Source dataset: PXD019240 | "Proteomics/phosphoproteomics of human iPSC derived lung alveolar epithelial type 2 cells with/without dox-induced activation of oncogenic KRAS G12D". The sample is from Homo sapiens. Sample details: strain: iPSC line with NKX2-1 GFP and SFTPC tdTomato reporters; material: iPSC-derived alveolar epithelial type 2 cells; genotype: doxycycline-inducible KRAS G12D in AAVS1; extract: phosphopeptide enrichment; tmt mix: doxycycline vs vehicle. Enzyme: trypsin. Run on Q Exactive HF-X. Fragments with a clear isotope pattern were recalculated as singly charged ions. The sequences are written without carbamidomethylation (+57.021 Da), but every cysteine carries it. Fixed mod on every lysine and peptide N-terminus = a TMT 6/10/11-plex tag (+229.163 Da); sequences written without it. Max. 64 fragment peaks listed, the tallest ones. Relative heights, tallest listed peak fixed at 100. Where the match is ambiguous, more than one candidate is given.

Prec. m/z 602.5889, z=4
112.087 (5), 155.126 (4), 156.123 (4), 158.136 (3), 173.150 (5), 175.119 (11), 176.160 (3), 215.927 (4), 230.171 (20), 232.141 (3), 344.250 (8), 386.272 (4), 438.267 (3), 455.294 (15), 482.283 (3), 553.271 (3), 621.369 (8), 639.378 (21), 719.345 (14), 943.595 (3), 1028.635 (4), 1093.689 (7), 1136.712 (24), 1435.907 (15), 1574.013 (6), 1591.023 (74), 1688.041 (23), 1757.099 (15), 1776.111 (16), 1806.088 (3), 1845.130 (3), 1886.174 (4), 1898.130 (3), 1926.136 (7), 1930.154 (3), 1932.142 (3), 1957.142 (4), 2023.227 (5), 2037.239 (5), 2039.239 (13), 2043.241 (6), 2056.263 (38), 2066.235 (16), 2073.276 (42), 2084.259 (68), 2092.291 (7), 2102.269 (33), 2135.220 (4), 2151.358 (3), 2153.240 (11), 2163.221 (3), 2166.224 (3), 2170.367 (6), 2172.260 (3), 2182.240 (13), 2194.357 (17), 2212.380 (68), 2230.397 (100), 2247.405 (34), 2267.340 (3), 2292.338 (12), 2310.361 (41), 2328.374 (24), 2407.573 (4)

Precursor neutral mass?
The value is 2406.326 Da, the product of (m/z − 1.00728) and 4.

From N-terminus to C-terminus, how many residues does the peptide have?
14 residues.

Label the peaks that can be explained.
y1 +R = 175.119, y2 +G = 232.141, y4 +HI = 482.283, y8 = 1136.712, y10 +PK = 1591.023, b1 +R = 386.272, b2 +S(ph) = 553.271, y12-H3PO4 = 1757.099, b2-H3PO4 = 455.294, b4-H3PO4 = 719.345, immonium R-NH3 = 112.087, tag ion = 230.171

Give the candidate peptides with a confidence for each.
RS(ph)PS(ph)PKPTKVHIGR (very strong, 99%)

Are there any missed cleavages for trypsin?
Missed sites: 2, after R1 and K9.